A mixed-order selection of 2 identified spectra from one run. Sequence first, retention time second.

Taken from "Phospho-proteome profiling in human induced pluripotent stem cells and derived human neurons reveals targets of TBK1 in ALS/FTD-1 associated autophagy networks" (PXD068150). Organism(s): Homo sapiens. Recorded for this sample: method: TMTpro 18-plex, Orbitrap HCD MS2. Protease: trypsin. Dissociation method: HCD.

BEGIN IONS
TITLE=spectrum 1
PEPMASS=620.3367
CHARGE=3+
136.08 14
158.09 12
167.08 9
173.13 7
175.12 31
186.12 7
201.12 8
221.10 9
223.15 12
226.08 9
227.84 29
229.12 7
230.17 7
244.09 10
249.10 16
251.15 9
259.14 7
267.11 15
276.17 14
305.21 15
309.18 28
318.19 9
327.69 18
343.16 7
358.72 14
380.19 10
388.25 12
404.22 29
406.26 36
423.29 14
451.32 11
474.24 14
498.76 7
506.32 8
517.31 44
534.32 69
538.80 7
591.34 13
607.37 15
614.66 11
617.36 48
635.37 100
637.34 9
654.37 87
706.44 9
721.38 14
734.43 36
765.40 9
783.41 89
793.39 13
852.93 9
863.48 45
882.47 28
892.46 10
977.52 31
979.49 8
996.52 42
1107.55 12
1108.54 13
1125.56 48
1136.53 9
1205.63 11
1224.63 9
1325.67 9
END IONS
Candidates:
1. (+304.21)-TQTVENVEHLQTR [99%]
Marked peaks: 635.37 is b_3 | 783.41 is y_6 | 654.37 is y_5 | 534.32 is b_2 | 617.36 is b_3-H2O | 1125.56 is y_9 | 863.48 is b_5 | 517.31 is y_4 | 996.52 is y_8 | 734.43 is b_4 | 406.26 is b_1 | 175.12 is y_1 | 977.52 is b_6 | 404.22 is y_3 | 882.47 is y_7 | 327.69 is y_5 2+ | 249.10 is EH-H2O internal | 267.11 is EH internal | 305.21 is intact tag | 607.37 is a_3 | 276.17 is y_2 | 1108.54 is y_9-NH3 | 223.15 is HL-CO internal | 158.09 is y_1-NH3 | 1107.55 is y_9-H2O | 1205.63 is b_8 | 614.66 is prec-NH3 3+ | 380.19 is EHL internal | 244.09 is EN internal | 706.44 is a_4 | 251.15 is HL internal | 637.34 is y_5-NH3 | 765.40 is y_6-H2O | 1224.63 is y_10 | 1325.67 is y_11 | 226.08 is EN-H2O internal | 201.12 is TV internal | 979.49 is y_8-NH3 | 506.32 is a_2 | 229.12 is VE internal | 173.13 is TV-CO internal | 498.76 is y_8 2+ | 343.16 is VEN internal | 259.14 is y_2-NH3
Retention time: 105.8 min

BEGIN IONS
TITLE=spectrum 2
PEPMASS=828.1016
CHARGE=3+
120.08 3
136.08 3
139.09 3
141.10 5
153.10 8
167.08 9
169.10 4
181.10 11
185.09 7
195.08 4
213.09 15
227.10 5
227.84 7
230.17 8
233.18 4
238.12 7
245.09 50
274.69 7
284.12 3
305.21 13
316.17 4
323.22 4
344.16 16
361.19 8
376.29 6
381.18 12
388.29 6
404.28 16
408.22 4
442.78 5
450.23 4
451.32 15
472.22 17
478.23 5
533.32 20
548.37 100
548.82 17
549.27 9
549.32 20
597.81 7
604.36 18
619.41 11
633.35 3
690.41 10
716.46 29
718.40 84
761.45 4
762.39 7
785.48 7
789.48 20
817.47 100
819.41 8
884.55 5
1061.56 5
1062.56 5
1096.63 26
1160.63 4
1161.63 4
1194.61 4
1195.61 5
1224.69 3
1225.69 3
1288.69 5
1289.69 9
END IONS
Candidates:
1. (+304.21)-VEANVPM(+15.99)VQPDVS(+79.97)PAPK(+304.21) [99%]
Marked peaks: 817.47 is b_5 | 548.37 is y_2 | 718.40 is b_4 | 245.09 is PM(+15.99) internal | 716.46 is y_4 | 1096.63 is y_8-H3PO4 | 549.32 is y_8-H3PO4 2+ isotope | 789.48 is a_5 | 533.32 is b_2 | 604.36 is b_3 | 548.82 is y_8-H3PO4 2+ | 472.22 is PM(+15.99)VQ internal | 404.28 is b_1 | 344.16 is VPM(+15.99) internal | 213.09 is PD internal | 451.32 is y_1 | 305.21 is intact tag | 619.41 is y_3 | 690.41 is a_4 | 185.09 is PD-CO internal | 274.69 is y_2 2+ | 785.48 is y_5-H3PO4 | 597.81 is y_8 2+ | 376.29 is a_1 | 1062.56 is b_7 isotope | 884.55 is y_6-H3PO4 | 1061.56 is b_7 | 1288.69 is b_9 | 442.78 is y_6-H3PO4 2+ | 141.10 is PA-CO internal | 1195.61 is y_8 isotope | 1161.63 is b_8 isotope | 1160.63 is b_8 | 1194.61 is y_8 | 169.10 is PA internal | 1225.69 is y_9-H3PO4 isotope | 1224.69 is y_9-H3PO4
Retention time: 158.6 min